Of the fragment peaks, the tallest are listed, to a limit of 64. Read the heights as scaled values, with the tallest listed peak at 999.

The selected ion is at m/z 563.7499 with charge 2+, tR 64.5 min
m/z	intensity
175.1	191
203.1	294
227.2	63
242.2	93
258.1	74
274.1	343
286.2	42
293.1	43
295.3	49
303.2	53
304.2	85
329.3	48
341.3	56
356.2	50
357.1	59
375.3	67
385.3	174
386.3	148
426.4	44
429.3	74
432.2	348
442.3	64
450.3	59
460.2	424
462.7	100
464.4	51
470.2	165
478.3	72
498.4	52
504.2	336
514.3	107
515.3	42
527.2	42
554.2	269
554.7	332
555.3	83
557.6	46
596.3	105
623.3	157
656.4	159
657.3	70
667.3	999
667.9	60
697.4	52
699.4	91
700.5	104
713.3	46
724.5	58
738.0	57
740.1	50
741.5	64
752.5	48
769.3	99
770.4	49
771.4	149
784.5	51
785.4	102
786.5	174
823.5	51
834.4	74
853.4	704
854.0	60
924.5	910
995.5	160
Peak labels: 304.2 y2 +ER, 375.3 y3 +A, 504.2 y4 +E, 667.3 y5 +Y, 853.4 y6 +W, 924.5 y7 +A, 462.7 y7 2+, 995.5 y8 +A, 498.4 y8 2+, 203.1 b2 +MA, 274.1 b3 +A, 460.2 b4 +W, 623.3 b5 +Y, 752.5 b6 +E, 823.5 b7 +A, 286.2 y2-H2O, 357.1 y3-H2O, 442.3 b4-H2O, 175.1 y1 or a2, 554.7 prec-H2O 2+
ID: MAAWYEAER
Match confidence: 99%
Modifications: none
Theoretical neutral mass: 1125.4913 Da
Error: -5.4 ppm
Explained intensity: 58%
Cleavages seen: 7 of 8
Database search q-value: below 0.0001
Neutral mass: 1125.485 Da
Residues the ladder does not order: E8-R9

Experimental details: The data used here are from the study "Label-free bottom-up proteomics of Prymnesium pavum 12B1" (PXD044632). The sample analysed here came from Prymnesium parvum. Experimental condition: strain: 12B1; material: lyophilized cell pellet; extract: tryptic peptides (urea/SDS lysate). Peptides were generated by digestion with trypsin. Mass spectrometer Orbitrap Fusion, fragmentation CID. Fragment m/z values are accurate only to about 0.5.